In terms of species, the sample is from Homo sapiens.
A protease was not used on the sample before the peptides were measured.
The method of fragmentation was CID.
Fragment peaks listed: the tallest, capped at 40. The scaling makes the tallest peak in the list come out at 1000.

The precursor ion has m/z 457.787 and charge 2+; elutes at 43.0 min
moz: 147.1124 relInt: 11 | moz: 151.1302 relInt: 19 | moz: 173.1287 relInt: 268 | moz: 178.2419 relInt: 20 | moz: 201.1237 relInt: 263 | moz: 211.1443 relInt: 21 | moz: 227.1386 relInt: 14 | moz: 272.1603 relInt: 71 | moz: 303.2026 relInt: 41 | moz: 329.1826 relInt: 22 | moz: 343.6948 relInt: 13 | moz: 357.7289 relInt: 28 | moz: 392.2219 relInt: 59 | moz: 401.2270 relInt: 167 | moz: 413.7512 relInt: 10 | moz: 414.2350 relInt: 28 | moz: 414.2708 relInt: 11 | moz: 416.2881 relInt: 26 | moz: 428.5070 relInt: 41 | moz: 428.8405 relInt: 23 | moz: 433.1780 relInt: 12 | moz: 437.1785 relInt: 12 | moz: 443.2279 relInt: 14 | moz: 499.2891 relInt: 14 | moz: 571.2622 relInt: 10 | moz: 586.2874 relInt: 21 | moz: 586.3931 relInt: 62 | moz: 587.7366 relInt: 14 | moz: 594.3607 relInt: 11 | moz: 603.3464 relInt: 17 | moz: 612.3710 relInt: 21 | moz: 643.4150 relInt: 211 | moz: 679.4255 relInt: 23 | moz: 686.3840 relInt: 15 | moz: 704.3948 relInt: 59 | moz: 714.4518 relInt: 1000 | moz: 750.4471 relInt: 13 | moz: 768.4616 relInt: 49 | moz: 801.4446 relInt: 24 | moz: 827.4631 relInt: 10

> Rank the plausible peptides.
  SLAGGIIGVK (secure, 99%)

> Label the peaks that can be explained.
147.1124 y1; 173.1287 a2; 201.1237 b2; 272.1603 b3; 303.2026 y3; 329.1826 b4; 357.7289 y8(2+); 414.2708 y9(2+); 416.2881 y4; 499.2891 b6; 586.3931 y6; 594.3607 b7-18; 612.3710 b7; 643.4150 y7; 714.4518 y8; 750.4471 b9-18; 768.4616 b9

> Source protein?
Heterogeneous nuclear ribonucleoprotein K (HNRNPK, P61978), residues 154 to 163.

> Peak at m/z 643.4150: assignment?
What appears at m/z 643.4150 is y7, namely the last 7 residues (GGIIGVK), charge 1+.